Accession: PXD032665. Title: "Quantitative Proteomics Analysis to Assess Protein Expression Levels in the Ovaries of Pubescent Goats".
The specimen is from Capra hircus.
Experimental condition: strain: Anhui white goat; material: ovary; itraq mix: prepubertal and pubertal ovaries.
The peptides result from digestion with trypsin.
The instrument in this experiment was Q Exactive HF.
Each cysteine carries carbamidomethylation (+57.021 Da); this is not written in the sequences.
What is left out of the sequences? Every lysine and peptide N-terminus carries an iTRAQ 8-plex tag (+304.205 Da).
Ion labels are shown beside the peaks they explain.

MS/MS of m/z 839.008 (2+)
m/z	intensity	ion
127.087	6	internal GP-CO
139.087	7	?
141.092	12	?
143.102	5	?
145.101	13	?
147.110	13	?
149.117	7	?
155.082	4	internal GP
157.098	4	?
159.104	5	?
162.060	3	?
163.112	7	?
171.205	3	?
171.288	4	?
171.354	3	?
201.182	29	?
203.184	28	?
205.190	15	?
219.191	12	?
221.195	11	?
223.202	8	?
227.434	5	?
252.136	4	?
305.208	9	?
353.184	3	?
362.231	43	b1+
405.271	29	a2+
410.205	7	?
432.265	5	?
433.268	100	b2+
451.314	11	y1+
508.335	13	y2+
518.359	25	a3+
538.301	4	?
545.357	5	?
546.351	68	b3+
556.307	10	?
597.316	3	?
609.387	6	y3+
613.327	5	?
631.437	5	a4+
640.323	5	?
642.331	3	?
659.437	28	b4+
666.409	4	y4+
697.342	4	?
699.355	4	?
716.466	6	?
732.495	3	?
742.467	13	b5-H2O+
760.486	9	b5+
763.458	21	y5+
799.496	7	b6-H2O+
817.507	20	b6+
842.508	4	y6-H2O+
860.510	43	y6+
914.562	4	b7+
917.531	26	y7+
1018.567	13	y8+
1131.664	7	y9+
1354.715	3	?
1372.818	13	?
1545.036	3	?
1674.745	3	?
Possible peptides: {"GAILTGPPGTGK": 0.80, "GALLTGPPGTGK": 0.20}
I/L variants: identical fragment masses.
Precursor neutral mass: 1676.001 Da